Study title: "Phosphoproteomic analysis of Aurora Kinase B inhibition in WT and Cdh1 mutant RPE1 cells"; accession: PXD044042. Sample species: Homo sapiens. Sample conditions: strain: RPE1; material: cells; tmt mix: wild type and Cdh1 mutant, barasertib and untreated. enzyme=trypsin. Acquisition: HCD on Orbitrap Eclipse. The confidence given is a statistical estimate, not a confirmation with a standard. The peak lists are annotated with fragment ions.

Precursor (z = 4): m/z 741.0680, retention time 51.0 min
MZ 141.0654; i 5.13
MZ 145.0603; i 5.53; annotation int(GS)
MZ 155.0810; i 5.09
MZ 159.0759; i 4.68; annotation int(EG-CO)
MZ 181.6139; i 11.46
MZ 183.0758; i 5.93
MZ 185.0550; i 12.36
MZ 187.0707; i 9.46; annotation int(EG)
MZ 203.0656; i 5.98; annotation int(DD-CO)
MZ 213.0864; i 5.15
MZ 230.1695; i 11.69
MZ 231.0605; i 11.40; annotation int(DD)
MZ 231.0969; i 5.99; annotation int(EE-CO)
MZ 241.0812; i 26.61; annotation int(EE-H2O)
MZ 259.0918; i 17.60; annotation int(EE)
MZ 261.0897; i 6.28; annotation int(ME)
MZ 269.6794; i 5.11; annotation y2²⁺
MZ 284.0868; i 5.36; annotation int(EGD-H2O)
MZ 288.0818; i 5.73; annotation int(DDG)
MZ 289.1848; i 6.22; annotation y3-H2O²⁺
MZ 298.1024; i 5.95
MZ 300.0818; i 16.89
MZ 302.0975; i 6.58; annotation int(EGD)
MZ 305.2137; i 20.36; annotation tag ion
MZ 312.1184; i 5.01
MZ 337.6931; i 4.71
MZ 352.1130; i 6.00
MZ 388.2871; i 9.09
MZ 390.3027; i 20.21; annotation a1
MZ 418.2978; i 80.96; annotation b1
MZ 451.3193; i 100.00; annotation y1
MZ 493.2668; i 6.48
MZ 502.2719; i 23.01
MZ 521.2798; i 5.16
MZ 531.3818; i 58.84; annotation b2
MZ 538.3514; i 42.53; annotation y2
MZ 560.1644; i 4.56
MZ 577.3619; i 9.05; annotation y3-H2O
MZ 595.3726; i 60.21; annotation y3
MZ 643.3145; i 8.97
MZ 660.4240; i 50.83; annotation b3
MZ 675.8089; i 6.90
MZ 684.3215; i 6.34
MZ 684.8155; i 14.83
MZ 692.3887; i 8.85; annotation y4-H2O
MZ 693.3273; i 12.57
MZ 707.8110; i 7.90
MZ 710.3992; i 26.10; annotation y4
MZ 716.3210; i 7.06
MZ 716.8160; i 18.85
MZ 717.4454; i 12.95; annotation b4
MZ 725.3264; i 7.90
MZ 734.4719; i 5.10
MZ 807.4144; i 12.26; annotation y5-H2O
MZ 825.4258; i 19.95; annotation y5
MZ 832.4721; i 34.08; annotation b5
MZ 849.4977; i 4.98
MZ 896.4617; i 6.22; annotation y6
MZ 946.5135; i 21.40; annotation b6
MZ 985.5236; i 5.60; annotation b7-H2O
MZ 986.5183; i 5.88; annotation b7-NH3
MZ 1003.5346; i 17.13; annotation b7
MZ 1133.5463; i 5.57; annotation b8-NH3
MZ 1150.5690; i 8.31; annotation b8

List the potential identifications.
(+304.21)-ILEGDNGM(+15.99)DS(+79.97)DMEEEADDGSK(+304.21)
Confidence: 0.95

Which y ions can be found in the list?
y1, y2, y3, y4, y5 and y6.

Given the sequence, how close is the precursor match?
Calc. m/z 741.0682, error -0.3 ppm.

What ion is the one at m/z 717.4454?
m/z 717.4454, ion b4, the first 4 residues (ILEG), charge 1+.

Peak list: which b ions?
b1, b2, b3, b4, b5, b6, b7 and b8.